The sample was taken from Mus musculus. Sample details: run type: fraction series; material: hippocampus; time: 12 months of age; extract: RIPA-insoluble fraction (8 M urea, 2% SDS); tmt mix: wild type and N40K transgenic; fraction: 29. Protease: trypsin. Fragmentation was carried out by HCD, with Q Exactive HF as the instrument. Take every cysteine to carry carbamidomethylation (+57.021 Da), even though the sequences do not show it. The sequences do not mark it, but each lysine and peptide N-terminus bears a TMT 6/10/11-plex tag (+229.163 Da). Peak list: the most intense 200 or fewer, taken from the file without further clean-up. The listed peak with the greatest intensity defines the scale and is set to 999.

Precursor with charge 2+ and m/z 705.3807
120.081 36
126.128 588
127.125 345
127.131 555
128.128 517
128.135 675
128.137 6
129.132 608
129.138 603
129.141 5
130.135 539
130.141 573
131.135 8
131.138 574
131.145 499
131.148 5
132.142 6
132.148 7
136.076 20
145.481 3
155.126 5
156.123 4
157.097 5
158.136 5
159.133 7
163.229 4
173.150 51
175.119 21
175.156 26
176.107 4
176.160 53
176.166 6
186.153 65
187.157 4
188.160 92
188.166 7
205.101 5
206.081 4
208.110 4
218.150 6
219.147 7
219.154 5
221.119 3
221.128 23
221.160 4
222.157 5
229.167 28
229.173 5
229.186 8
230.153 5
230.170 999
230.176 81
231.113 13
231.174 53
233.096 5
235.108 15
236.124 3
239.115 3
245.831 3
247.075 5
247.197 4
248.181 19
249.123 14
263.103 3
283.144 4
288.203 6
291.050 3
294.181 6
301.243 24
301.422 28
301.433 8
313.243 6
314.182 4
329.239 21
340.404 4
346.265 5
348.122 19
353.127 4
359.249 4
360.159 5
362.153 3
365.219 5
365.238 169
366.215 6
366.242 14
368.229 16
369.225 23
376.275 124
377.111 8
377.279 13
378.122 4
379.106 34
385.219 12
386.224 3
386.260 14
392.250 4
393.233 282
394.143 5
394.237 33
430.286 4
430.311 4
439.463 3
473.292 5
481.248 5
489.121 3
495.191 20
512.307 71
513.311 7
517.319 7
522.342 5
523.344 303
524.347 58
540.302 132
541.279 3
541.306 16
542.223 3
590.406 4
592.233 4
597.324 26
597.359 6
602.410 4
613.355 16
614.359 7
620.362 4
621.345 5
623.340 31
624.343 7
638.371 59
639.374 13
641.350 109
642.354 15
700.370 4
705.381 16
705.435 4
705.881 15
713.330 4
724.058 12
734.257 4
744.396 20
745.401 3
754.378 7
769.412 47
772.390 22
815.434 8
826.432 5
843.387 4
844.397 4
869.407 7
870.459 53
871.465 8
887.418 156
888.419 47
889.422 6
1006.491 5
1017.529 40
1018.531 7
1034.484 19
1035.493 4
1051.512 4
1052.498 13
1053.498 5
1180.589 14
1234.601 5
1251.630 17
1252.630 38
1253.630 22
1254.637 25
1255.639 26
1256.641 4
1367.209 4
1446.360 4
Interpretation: YFTMDFK
Posterior probability: 0.99
Modified residues: only the fixed ones; Molecular formula: C62[13C]8H102N10[15N]2O16S; Calculated mass: 1408.7467 Da; Precursor error: +0.1 ppm; Intensity explained: 89%; Bond coverage: 6 of 6; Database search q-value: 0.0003; Protein: Pituitary adenylate cyclase-activating polypeptide type I receptor (Adcyap1r1, P70205); Position in protein: 451-457; Taxon: Mus musculus; Observed mass: 1408.747 Da; Order not fixed by the main ion series: none
Explained peaks:
* 120.081 = Imm-F
* 126.128 = reporter ion
* 127.125 = reporter ion
* 127.131 = reporter ion
* 128.128 = reporter ion
* 128.135 = reporter ion
* 128.137 = reporter ion
* 129.132 = reporter ion
* 129.138 = reporter ion
* 129.141 = reporter ion
* 130.135 = reporter ion
* 130.141 = reporter ion
* 131.135 = reporter ion
* 131.138 = reporter ion
* 131.145 = reporter ion
* 131.148 = reporter ion
* 132.142 = reporter ion 13C
* 132.148 = reporter ion 13C
* 136.076 = Imm-Y
* 205.101 = internal-TM-CO
* 221.128 = internal-FT-CO
* 230.170 = whole tag
* 231.113 = internal-FT-H2O
* 231.174 = whole tag 13C
* 233.096 = internal-TM
* 235.108 = internal-DF-CO
* 247.075 = internal-MD
* 249.123 = internal-FT
* 263.103 = internal-DF
* 348.122 = internal-TMD
* 359.249 = y1-NH3
* 365.238 = a1
* 366.242 = a1 13C
* 376.275 = y1
* 377.279 = y1 13C
* 393.233 = b1
* 394.143 = internal-MDF
* 394.237 = b1 13C
* 495.191 = internal-FTMD
* 512.307 = a2
* 513.311 = a2 13C
* 523.344 = y2
* 524.347 = y2 13C
* 540.302 = b2
* 541.306 = b2 13C
* 613.355 = a3
* 614.359 = a3 13C
* 620.362 = y3-H2O
* 621.345 = y3-NH3
* 623.340 = b3-H2O
* 624.343 = b3-H2O 13C
* 638.371 = y3
* 639.374 = y3 13C
* 641.350 = b3
* 642.354 = b3 13C
* 705.381 = precursor++
* 705.881 = precursor++ 13C
* 744.396 = a4
* 745.401 = a4 13C
* 754.378 = b4-H2O
* 769.412 = y4
* 772.390 = b4
* 869.407 = b5-H2O
* 870.459 = y5
* 871.465 = y5 13C
* 887.418 = b5
* 888.419 = b5 13C
* 889.422 = b5 13C2
* 1006.491 = a6
* 1017.529 = y6
* 1018.531 = y6 13C
* 1034.484 = b6
* 1035.493 = b6 13C